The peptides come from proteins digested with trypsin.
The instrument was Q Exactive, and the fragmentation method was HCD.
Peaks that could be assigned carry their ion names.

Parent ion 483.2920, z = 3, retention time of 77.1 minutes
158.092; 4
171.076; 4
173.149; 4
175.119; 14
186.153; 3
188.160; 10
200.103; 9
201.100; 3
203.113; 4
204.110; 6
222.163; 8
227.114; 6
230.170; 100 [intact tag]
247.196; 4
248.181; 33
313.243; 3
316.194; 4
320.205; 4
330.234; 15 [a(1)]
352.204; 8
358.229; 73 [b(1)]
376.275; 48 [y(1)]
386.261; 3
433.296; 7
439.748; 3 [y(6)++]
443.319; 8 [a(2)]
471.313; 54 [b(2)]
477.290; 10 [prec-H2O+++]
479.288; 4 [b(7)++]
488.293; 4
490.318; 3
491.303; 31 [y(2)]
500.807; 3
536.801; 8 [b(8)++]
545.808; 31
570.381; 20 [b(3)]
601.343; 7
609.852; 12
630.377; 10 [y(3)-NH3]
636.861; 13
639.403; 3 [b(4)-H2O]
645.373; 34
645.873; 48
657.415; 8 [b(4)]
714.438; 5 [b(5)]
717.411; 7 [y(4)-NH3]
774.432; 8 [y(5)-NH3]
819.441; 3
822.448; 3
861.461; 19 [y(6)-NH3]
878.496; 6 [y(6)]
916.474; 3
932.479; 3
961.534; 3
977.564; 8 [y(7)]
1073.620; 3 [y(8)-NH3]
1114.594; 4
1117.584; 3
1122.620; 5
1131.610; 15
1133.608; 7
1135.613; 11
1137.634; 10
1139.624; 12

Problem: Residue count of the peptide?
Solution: It has 9 residues.

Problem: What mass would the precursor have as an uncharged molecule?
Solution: It comes to 1446.854 Da, via (m/z − 1.00728) × 3.

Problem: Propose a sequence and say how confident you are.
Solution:
  (+229.16)-QIVSGSRDK(+229.16) - high, 99%

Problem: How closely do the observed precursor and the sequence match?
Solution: m/z calculated: 483.2926. Resulting error: -1.3 ppm.

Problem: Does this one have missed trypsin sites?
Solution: n = 1; after R7.

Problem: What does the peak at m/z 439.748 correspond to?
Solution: The peak at m/z 439.748 is assigned to y(6)++, which represents the last 6 residues (SGSRDK), charge 2+.